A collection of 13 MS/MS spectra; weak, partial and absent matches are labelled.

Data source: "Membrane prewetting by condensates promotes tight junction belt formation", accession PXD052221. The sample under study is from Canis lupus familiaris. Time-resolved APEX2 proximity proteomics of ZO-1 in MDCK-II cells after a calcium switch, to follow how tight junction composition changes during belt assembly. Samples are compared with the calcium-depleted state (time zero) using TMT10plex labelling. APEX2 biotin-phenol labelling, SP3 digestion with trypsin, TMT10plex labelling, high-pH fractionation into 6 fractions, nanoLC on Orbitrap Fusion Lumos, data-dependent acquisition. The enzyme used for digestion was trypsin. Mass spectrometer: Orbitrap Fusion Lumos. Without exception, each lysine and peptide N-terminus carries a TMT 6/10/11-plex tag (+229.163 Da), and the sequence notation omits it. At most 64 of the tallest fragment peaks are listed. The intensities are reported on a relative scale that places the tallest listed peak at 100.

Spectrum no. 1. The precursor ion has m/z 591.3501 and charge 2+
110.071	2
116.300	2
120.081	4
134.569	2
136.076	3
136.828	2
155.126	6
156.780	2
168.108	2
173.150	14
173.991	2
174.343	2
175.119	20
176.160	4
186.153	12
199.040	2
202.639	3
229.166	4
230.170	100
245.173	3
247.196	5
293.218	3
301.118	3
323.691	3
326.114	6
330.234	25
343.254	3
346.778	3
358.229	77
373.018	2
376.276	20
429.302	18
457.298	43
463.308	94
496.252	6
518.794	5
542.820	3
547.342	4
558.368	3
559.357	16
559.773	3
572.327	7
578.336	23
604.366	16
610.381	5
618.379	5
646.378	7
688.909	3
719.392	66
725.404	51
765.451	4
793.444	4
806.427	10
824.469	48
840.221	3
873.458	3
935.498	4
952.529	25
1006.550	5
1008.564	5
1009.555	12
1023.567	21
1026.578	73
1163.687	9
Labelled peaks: no assignments
Call: no peptide assigned

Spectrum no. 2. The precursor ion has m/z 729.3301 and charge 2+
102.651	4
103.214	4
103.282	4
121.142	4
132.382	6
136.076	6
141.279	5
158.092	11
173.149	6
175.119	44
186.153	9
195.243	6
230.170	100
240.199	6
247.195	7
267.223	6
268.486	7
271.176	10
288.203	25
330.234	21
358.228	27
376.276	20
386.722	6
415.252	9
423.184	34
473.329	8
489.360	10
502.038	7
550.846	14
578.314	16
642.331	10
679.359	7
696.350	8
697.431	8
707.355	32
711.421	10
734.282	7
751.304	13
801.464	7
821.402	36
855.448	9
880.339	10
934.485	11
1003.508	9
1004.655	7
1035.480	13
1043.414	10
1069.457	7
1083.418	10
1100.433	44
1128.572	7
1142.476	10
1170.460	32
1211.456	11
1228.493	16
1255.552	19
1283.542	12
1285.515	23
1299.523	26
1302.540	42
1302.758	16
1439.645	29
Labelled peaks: no assignments
Call: no reliable match

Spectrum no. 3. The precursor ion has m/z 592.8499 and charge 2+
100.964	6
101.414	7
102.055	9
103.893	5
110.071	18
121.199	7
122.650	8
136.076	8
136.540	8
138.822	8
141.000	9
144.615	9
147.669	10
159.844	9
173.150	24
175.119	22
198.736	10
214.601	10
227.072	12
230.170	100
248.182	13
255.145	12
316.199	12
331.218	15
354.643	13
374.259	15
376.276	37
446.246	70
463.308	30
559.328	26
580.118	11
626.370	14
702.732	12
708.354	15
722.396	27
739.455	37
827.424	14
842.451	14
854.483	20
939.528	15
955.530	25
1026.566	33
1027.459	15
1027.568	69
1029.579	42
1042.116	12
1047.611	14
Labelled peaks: no assignments
Call: no peptide assigned

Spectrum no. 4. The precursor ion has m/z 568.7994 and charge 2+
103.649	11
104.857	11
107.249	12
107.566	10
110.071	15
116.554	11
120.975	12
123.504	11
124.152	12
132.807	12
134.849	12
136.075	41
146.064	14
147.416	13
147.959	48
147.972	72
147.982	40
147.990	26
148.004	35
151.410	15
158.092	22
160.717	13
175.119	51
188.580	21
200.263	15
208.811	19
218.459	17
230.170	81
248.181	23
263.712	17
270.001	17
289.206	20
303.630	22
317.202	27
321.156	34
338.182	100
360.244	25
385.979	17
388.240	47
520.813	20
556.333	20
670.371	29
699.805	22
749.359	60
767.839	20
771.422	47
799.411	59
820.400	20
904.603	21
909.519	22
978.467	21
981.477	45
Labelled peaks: 175.119 -> y(1); 338.182 -> y(2); 749.359 -> y(7); 820.400 -> y(8); 317.202 -> b(1); 388.240 -> b(2); 556.333 -> b(4); 670.371 -> b(6); 799.411 -> b(7); 158.092 -> y(1)-NH3; 321.156 -> y(2)-NH3; 289.206 -> a(1); 360.244 -> a(2); 771.422 -> a(7); 136.075 -> immonium Y; 230.170 -> cleaved tag
Call: SAPAGGEYR (0.85); alternatively other (0.15)
Precursor mass error: +1.6 ppm | From protein: Pleiotropic regulator 1 (PLRG1, A0A8C0MN88)

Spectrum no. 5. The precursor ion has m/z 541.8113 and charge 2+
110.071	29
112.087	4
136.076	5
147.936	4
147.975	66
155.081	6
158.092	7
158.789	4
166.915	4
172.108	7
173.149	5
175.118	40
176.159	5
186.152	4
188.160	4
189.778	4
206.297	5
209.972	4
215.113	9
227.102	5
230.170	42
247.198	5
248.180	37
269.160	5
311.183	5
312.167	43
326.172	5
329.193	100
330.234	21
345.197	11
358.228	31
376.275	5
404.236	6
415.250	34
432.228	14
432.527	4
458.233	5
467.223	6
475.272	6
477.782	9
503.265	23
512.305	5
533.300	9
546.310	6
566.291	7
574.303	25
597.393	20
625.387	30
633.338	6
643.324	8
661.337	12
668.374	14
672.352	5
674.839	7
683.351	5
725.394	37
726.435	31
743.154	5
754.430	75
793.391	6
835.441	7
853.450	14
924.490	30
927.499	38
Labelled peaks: 175.118 -> y(1); 329.193 -> y(3); 458.233 -> y(4); 668.374 -> y(6); 725.394 -> y(7); 358.228 -> b(1); 415.250 -> b(2); 512.305 -> b(3); 625.387 -> b(4); 754.430 -> b(5); 158.092 -> y(1)-NH3; 215.113 -> y(2)-NH3; 311.183 -> y(3)-H2O; 312.167 -> y(3)-NH3; 330.234 -> a(1); 597.393 -> a(4); 726.435 -> a(5); 533.300 -> parent-NH3²⁺; 155.081 -> int(GP); 227.102 -> int(EP); 112.087 -> immonium R-NH3; 230.170 -> cleaved tag
Call: QGPLEPGR (0.85); alternatively other (0.15)
Precursor mass error: -0.2 ppm

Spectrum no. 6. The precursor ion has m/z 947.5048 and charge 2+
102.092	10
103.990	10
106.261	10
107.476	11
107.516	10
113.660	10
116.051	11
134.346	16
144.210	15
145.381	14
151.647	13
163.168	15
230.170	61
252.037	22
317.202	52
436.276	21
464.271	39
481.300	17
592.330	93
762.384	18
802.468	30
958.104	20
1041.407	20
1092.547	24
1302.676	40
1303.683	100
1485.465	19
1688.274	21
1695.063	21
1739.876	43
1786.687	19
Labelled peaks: 1092.547 -> y(11); 1302.676 -> y(13); 317.202 -> b(1); 464.271 -> b(2); 592.330 -> b(3); 802.468 -> b(5); 436.276 -> a(2); 230.170 -> cleaved tag
Call: SFQPLGPGFGISQSSR (0.85); alternatively other (0.15)
Precursor mass error: +0.2 ppm

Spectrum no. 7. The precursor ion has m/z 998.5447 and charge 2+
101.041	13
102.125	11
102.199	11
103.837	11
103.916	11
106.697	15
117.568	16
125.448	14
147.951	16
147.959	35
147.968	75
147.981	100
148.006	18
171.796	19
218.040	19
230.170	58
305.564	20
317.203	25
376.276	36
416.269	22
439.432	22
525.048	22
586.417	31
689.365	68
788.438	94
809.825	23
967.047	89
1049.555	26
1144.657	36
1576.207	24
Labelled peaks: 376.276 -> y(1); 586.417 -> y(3); 317.203 -> b(1); 416.269 -> b(2); 689.365 -> b(5); 788.438 -> b(6); 1144.657 -> y(9)-CH4SO; 230.170 -> cleaved tag
Call: SVGSEVPYASGM(ox)PIK (0.85); alternatively other (0.15)
Precursor mass error: -0.2 ppm | From protein: Phosphatidylinositol-4-phosphate 5-kinase type 1 alpha (PIP5K1A, A0A8C0YXC3)

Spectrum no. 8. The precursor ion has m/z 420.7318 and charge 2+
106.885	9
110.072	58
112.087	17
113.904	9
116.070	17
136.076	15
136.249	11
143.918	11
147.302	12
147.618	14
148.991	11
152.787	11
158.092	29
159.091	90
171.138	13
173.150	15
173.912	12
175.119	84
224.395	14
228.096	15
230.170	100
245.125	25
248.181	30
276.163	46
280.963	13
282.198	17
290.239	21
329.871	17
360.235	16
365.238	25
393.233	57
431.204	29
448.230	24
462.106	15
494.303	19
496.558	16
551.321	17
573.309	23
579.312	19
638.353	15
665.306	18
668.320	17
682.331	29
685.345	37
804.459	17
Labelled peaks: no assignments
Call: none found

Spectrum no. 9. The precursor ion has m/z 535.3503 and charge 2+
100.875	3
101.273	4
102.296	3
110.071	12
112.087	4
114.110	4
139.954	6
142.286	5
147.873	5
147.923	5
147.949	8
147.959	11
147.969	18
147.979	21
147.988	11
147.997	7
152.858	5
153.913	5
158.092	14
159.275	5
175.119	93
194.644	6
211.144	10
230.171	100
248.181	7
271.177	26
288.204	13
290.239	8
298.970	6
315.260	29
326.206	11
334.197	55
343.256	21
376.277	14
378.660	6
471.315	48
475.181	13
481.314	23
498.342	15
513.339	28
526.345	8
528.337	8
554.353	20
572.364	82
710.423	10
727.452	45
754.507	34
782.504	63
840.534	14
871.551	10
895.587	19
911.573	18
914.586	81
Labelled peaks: 175.119 -> y(1); 288.204 -> y(2); 498.342 -> y(4); 727.452 -> y(6); 343.256 -> b(1); 471.315 -> b(2); 572.364 -> b(3); 782.504 -> b(5); 895.587 -> b(6); 158.092 -> y(1)-NH3; 271.177 -> y(2)-NH3; 481.314 -> y(4)-NH3; 710.423 -> y(6)-NH3; 554.353 -> b(3)-H2O; 315.260 -> a(1); 754.507 -> a(5); 526.345 -> parent-H2O²⁺; 211.144 -> int(PL); 112.087 -> immonium R-NH3; 230.171 -> cleaved tag
Call: IQTPLLR (0.60); alternatively other (0.40)

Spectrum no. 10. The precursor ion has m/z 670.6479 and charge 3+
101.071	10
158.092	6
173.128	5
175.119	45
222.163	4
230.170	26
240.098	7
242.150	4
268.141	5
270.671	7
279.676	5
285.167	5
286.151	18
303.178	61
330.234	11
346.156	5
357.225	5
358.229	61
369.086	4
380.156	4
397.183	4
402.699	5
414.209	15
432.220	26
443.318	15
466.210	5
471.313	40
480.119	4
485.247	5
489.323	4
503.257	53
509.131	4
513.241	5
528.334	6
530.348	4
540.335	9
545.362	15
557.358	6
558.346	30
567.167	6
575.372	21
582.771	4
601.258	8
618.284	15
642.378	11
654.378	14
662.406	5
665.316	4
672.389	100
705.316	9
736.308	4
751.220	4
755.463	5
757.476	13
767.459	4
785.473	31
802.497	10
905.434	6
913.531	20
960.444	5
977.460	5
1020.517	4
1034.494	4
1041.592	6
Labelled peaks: no assignments
Call: not identified

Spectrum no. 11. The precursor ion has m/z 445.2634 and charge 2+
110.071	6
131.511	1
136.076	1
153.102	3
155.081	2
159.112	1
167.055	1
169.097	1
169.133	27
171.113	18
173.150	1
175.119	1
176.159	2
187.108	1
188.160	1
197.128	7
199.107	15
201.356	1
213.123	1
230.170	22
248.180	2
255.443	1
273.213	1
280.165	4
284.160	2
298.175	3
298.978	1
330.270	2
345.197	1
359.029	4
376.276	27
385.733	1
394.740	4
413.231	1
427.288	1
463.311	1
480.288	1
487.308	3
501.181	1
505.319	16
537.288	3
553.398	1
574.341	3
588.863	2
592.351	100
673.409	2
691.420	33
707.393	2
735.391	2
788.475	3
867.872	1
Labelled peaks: no assignments
Call: unknown

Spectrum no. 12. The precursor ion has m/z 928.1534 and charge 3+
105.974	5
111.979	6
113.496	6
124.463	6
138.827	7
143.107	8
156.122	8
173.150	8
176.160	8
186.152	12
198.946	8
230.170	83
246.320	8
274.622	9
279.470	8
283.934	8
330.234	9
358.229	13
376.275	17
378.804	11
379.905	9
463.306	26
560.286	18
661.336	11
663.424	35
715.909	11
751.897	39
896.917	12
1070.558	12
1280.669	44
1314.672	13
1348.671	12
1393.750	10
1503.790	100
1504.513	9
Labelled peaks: 376.275 -> y(1); 463.306 -> y(2); 663.424 -> y(4); 1280.669 -> y(11); 358.229 -> b(1); 560.286 -> b(3); 751.897 -> b(9)²⁺; 330.234 -> a(1); 230.170 -> cleaved tag
Call: QSDENNLKDPGGSGFDSISK (0.90)
Precursor mass error: -0.2 ppm | From protein: Protein ILRUN (ILRUN, A0A8C0YWL0)

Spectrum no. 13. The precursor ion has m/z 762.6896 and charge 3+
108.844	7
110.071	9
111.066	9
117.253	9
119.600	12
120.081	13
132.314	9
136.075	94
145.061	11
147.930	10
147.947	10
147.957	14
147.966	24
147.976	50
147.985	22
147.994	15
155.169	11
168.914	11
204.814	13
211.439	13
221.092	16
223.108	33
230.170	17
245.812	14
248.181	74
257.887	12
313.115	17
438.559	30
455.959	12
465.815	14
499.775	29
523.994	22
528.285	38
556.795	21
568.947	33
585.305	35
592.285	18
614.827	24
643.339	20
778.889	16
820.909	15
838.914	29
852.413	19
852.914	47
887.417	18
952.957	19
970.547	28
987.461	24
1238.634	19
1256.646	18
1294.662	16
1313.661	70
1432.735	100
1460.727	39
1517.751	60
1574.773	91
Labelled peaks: no assignments
Call: not identified